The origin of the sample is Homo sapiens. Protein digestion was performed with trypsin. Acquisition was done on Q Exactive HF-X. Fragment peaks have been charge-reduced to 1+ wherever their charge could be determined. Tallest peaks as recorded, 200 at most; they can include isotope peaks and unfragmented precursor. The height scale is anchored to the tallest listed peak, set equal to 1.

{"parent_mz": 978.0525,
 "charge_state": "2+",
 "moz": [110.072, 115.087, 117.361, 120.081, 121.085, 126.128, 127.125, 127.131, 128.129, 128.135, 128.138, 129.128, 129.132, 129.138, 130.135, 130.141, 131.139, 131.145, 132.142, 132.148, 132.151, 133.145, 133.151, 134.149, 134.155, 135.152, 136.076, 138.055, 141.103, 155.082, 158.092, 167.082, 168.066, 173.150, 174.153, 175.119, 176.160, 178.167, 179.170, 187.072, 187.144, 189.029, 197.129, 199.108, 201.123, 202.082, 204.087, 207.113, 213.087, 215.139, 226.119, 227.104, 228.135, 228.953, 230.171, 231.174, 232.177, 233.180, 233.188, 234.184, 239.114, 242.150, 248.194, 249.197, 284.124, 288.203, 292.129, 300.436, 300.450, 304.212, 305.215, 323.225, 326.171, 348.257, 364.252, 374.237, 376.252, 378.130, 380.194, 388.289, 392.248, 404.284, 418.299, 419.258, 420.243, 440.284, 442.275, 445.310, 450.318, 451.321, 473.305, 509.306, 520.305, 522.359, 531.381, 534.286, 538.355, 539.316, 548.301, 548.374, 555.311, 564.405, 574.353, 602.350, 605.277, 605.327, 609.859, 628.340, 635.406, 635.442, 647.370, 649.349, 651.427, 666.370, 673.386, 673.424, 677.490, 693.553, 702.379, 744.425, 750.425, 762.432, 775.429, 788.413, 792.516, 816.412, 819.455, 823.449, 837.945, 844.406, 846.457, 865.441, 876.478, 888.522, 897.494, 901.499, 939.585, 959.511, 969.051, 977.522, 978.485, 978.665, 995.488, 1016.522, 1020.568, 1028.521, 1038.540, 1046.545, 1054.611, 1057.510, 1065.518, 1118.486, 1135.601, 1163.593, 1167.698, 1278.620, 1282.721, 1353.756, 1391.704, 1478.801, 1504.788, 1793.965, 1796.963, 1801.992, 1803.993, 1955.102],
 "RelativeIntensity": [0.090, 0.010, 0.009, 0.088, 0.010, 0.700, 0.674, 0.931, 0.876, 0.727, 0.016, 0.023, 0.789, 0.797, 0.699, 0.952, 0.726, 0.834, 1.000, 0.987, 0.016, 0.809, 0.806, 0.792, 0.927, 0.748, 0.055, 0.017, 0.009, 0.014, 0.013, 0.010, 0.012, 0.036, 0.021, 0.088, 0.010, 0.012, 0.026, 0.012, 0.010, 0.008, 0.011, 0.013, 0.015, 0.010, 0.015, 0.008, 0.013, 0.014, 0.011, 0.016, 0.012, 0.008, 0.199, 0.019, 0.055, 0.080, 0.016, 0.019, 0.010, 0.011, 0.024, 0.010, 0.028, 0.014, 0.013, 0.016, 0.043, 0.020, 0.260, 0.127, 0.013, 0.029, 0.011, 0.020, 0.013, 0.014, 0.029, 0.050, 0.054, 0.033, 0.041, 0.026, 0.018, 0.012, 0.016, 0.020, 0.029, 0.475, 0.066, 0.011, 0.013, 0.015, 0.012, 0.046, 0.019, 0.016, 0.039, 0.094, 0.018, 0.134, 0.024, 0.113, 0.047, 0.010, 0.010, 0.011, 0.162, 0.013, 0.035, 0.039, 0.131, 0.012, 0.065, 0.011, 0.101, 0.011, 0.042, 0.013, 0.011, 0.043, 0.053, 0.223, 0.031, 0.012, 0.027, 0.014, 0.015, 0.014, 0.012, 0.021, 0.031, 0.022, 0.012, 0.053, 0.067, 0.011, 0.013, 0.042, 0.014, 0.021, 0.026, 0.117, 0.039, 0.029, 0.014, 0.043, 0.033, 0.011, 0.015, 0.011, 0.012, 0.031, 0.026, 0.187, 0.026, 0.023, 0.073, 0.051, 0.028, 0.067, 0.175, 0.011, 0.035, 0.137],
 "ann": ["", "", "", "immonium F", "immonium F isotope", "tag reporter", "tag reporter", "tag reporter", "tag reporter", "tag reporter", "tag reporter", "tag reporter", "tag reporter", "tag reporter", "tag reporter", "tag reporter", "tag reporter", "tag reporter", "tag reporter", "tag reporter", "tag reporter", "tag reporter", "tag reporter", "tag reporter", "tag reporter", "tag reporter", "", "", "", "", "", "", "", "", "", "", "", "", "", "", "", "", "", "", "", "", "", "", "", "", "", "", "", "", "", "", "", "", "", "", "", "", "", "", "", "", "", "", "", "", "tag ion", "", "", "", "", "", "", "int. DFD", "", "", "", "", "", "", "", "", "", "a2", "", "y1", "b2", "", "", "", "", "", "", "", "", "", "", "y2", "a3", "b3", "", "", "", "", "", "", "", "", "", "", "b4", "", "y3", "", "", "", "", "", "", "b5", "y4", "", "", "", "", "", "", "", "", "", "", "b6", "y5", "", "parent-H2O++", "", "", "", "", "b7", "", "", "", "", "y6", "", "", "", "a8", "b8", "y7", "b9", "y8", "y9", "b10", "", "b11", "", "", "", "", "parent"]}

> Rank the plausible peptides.
[TMTpro]-PAEADIDFDIIK[TMTpro]
ID confidence: 99%

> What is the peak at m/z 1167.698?
m/z 1167.698 = y7; the last 7 residues (IDFDIIK), charge 1+.